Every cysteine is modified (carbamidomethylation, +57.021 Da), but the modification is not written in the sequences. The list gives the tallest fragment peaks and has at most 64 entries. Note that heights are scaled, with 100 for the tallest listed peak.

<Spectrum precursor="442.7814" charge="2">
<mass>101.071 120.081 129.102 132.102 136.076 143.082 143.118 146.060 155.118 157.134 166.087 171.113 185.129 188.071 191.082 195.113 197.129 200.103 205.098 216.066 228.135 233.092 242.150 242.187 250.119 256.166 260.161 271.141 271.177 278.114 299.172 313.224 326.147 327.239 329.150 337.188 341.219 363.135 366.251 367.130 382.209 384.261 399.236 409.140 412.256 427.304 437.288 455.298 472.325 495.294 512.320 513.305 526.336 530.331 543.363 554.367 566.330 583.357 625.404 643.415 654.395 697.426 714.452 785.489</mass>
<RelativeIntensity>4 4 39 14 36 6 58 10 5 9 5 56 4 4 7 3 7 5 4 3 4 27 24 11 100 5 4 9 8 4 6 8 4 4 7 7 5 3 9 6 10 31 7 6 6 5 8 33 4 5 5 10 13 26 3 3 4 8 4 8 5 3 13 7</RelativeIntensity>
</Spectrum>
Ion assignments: 101.071 = immonium Q, 132.102 = y1, 143.118 = a2, 171.113 = b2, 242.150 = b3, 256.166 = int(AAI), 260.161 = y2, 271.141 = int(AAQ), 271.177 = int(KAA), 313.224 = int(AIK), 384.261 = int(AAIK), 399.236 = int(KAAQ), 513.305 = y5-NH3, 530.331 = y5, 554.367 = b6, 625.404 = b7, 643.415 = y6, 697.426 = y7-NH3, 714.452 = y7, 785.489 = y8
Assignment: VAAIKAAQL - 99%
Modified residues: none | Molecular formula: C40H73N11O11 | Monoisotopic mass: 883.5491 Da | Mass error: -1.0 ppm | Bonds covered: 7 of 8 | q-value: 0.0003 | Protein: Dihydrolipoyl dehydrogenase, mitochondrial (dld-1, O17953) | Location: 43-51 | Organism: Caenorhabditis elegans | Order not fixed by the main ion series: K5-A6

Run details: The sample comes from Caenorhabditis elegans. The sample: strain: syp-4::ha(ie29); gfp::cosa-1(meIs8); genotype: HA-tagged SYP-4, GFP-tagged COSA-1; material: meiotic nuclei from germline; time: young adult (48 hours after L1); medium: peptone-enriched nematode growth medium with E. coli OP50; treatment: bait: anti-HA antibody (SYP-4::HA); extract: anti-HA immunoprecipitation, in-gel digestion. Proteins were digested with chymotrypsin.